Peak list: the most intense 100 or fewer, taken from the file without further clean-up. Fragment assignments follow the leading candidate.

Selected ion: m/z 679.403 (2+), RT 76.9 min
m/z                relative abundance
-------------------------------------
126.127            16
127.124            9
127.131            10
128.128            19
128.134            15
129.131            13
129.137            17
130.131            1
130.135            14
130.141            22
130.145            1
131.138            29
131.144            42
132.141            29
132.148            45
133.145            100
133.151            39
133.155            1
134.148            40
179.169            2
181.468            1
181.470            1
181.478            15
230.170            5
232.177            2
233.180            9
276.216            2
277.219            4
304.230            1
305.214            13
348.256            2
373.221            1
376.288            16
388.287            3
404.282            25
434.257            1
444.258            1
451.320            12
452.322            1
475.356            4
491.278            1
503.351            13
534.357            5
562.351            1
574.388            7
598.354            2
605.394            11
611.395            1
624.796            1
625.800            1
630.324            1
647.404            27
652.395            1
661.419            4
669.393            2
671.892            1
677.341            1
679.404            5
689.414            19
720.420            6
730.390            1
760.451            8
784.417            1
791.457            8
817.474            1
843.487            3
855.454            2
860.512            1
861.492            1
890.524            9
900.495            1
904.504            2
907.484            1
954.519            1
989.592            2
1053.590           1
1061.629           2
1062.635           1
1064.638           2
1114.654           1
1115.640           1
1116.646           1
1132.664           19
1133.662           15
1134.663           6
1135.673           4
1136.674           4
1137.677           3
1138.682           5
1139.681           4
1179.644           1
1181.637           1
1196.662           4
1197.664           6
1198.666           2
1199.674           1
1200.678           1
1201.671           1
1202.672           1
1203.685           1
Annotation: 126.13 reporter, 127.12 reporter, 127.13 reporter, 128.13 reporter, 128.13 reporter, 129.13 reporter, 129.14 reporter, 130.13 reporter, 130.14 reporter, 130.14 reporter, 130.15 reporter, 131.14 reporter, 131.14 reporter, 132.14 reporter, 132.15 reporter, 133.15 reporter, 133.15 reporter, 133.16 reporter, 134.15 reporter, 305.21 whole tag, 376.29 a(1), 404.28 b(1), 451.32 y(1), 452.32 y(1) M+1, 475.36 a(2), 503.35 b(2), 534.36 y(2)-CH4SO, 574.39 b(3), 598.35 y(2), 605.39 y(3)-CH4SO, 647.40 p-CH4SO++, 661.42 a(4), 669.39 y(3), 679.40 p++, 689.41 b(4), 720.42 y(4)-CH4SO, 760.45 b(5), 784.42 y(4), 791.46 y(5)-CH4SO, 843.49 b(6)-CH4SO, 855.45 y(5), 890.52 y(6)-CH4SO, 907.48 b(6), 954.52 y(6)
Peptide: [TMTpro]-VVADAM[Oxidation]K[TMTpro]
Confidence: 0.99
PTMs: a TMTpro tag on the N-terminus, oxidation on M6 and a TMTpro tag on K7 | Molecular formula: C47[13C]14H106N10[15N]4O17S | Calculated mass: 1356.7932 Da | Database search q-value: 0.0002 | Precursor neutral mass: 1356.791 Da

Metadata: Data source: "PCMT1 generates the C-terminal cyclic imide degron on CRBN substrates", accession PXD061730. The study's record names Homo sapiens and Mus musculus. The study tests whether the enzyme PCMT1 forms the C-terminal cyclic imide degron recognised by cereblon (CRBN), and how PCMT1 and CRBN regulate substrates such as GLUL and PPA1. The deposited runs are high-pH fractions of one TMT-multiplexed proteome of hippocampus from wild-type and Crbn knockout mice, with 4 mice per genotype. The sample: run type: fraction series; material: hippocampus; tmt channels: wild type and Crbn knockout mice (4 each); fraction: 10. Proteolysis: trypsin. Spectra were acquired by HCD fragmentation; the instrument was Orbitrap Eclipse.